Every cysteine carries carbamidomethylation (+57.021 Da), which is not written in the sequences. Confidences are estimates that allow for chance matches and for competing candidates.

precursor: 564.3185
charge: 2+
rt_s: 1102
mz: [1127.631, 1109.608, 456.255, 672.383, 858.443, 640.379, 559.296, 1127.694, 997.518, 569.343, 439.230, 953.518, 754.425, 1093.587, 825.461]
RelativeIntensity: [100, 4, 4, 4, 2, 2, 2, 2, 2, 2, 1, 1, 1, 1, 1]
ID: LRADLANAQR, 99%
Monoisotopic mass: 1126.6207 Da
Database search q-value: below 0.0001
Protein: Chaperone protein ClpB (clpB, Q9A9T4)
Position in protein: 482-491
Observed mass: 1126.622 Da
Interpreted peaks: y5 at 559.296, y6 at 672.383, y8 at 858.443, b4 at 456.255, b5 at 569.343, b6 at 640.379, b7 at 754.425, b8 at 825.461, b9 at 953.518, y9-NH3 at 997.518, b4-NH3 at 439.230, p at 1127.631

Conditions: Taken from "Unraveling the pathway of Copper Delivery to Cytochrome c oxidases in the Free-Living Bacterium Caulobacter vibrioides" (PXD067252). Taxon: Caulobacter vibrioides NA1000. Sample conditions: strain: NA1000; material: whole cells. Digest: trypsin. Recorded on timsTOF Pro.